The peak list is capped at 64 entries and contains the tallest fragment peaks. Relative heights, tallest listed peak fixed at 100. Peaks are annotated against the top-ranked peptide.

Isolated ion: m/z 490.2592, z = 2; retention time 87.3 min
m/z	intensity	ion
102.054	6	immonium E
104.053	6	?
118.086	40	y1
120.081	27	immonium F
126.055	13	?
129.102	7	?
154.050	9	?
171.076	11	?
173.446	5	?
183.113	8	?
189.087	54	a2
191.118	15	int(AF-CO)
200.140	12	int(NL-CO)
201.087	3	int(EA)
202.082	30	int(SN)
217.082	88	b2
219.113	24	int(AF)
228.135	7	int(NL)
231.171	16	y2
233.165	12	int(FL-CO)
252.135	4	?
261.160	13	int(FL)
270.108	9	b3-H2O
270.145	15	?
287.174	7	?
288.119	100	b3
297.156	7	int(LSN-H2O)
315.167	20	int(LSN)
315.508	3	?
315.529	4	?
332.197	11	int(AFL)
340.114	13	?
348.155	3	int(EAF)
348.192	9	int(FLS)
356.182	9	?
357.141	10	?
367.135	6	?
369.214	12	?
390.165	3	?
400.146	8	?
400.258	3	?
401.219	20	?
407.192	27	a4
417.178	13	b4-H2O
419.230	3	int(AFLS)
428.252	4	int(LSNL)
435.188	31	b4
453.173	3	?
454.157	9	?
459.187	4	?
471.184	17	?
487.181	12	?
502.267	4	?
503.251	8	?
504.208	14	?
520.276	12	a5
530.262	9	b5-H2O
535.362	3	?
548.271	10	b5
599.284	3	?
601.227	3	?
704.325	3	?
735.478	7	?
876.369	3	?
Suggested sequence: SEAFLSNLV
Match probability: 99%
Other contenders: none found
Modified residues: none | Mass error: +1.7 ppm | Share of listed intensity explained: 69% | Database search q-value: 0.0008 | Measured neutral mass: 978.504 Da | Order taken from the database: S1-E2, S6-N7

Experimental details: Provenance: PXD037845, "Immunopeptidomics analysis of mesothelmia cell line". The sample originates from Homo sapiens. Enzyme field: none; sample not digested. Measurements were performed with Orbitrap Fusion as the instrument.